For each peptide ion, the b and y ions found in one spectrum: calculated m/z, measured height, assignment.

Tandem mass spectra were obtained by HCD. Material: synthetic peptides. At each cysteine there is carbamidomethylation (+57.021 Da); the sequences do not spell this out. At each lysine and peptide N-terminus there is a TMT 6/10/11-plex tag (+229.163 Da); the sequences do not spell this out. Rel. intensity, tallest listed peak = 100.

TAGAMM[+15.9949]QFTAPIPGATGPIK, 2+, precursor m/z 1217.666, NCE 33
331.2179 | 9 (b1)
376.2757 | 37 (y1)
402.2550 | 11 (b2)
459.2765 | 5 (b3)
489.3598 | 1 (y2)
530.3136 | 15 (b4)
586.4125 | 17 (y3)
643.4340 | 28 (y4)
661.3541 | 18 (b5)
808.3895 | 7 (b6)
815.5188 | 6 (y6)
936.4481 | 9 (b7)
969.5930 | 100 (y8)
1082.6771 | 2 (y9)
1083.5165 | 7 (b8)
1179.7299 | 41 (y10)
1184.5641 | 9 (b9)
1250.7670 | 12 (y11)
1255.6012 | 15 (b10)
1351.8147 | 7 (y12)
1465.7380 | 8 (b12)
1498.8831 | 3 (y13)

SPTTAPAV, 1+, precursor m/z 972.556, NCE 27
286.1761 | 7 (y3)
317.2022 | 14 (b1)
357.2133 | 1 (y4)
515.3027 | 8 (b3)
616.3503 | 25 (b4)
656.3614 | 18 (y7)
687.3875 | 100 (b5)
784.4402 | 2 (b6)
855.4774 | 8 (b7)

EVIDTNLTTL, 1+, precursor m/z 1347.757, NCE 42
359.2128 | 100 (b1)
458.2812 | 46 (b2)
571.3653 | 12 (b3)
686.3922 | 37 (b4)
787.4399 | 6 (b5)
901.4828 | 6 (b6)

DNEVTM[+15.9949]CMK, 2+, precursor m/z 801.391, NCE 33
345.1971 | 86 (b1)
376.2757 | 69 (y1)
459.2401 | 32 (b2)
507.3162 | 35 (y2)
588.2827 | 100 (b3)
667.3469 | 46 (y3)
687.3511 | 87 (b4)
788.3987 | 48 (b5)
814.3823 | 7 (y4)
915.4299 | 23 (y5)
935.4341 | 6 (b6)
1014.4984 | 12 (y6)
1095.4648 | 8 (b7)
1143.5410 | 5 (y7)
1226.5052 | 4 (b8)
1257.5839 | 8 (y8)

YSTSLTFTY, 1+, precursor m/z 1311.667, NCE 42
182.0812 | 4 (y1)
283.1288 | 4 (y2)
393.2336 | 98 (b1)
480.2656 | 89 (b2)
581.3132 | 84 (b3)
668.3453 | 100 (b4)
781.4293 | 22 (b5)
882.4770 | 8 (b6)

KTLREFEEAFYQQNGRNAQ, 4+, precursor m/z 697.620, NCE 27
147.0764 | 31 (y1)
458.2232 | 6 (y8 2+)
497.9572 | 6 (b8 3+)
521.6363 | 19 (b9 3+)
539.7549 | 6 (y9 2+)
545.2791 | 25 (y5)
570.6591 | 56 (b10 3+)
625.0135 | 44 (b11 3+)
659.3220 | 56 (y6)
667.6997 | 69 (b12 3+)
710.3859 | 38 (b13 3+)
746.4322 | 12 (b8 2+)
748.4002 | 12 (b14 3+)
781.9507 | 56 (b9 2+)
787.3806 | 50 (y7)
819.4411 | 6 (b16 3+)
855.4850 | 100 (b10 2+)
857.4554 | 12 (b17 3+)
881.1344 | 38 (b18 3+)
915.4391 | 25 (y8)
937.0167 | 38 (b11 2+)
1001.0460 | 19 (b12 2+)
1078.5024 | 6 (y9)

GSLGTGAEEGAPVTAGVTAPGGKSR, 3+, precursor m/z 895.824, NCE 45
175.1190 | 23 (y1)
262.1510 | 5 (y2)
287.1917 | 21 (b1)
374.2237 | 47 (b2)
415.7559 | 14 (y6 2+)
451.2745 | 6 (y7 2+)
487.3078 | 46 (b3)
501.7983 | 7 (y8 2+)
544.3292 | 44 (b4)
579.8433 | 3 (y10 2+)
615.3618 | 5 (y11 2+)
645.3769 | 43 (b5)
665.8857 | 5 (y12 2+)
702.3984 | 100 (b6)
733.4518 | 7 (y5)
773.4355 | 95 (b7)
830.5046 | 68 (y6)
901.5417 | 23 (y7)
902.4781 | 77 (b8)
1002.5894 | 46 (y8)
1031.5206 | 41 (b9)
1071.5713 | 3 (y21 2+)
1088.5421 | 89 (b10)
1101.6577 | 12 (y9)
1158.6792 | 36 (y10)
1159.5792 | 61 (b11)
1212.6604 | 9 (b23 2+)
1229.7163 | 27 (y11)
1330.7640 | 27 (y12)
1355.7004 | 4 (b13)
1429.8324 | 5 (y13)
1526.8853 | 14 (y14)

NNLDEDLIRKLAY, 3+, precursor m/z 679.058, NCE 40
182.0812 | 12 (y1)
253.1183 | 7 (y2)
344.2131 | 36 (b1)
440.2843 | 5 (y5 2+)
458.2561 | 44 (b2)
496.8264 | 5 (y6 2+)
553.3684 | 100 (y7 2+)
571.3401 | 25 (b3)
610.8818 | 17 (y8 2+)
656.8566 | 6 (b9 2+)
675.4031 | 35 (y9 2+)
686.3671 | 63 (b4)
723.4603 | 16 (y4)
732.9166 | 4 (y10 2+)
789.4587 | 4 (y11 2+)
815.4097 | 10 (b5)
835.4855 | 3 (b10 2+)
846.4801 | 6 (y12 2+)
879.5613 | 3 (y5)
930.4366 | 63 (b6)
992.6454 | 1 (y6)
1043.5206 | 13 (b7)
1105.7295 | 2 (y7)
1156.6047 | 3 (b8)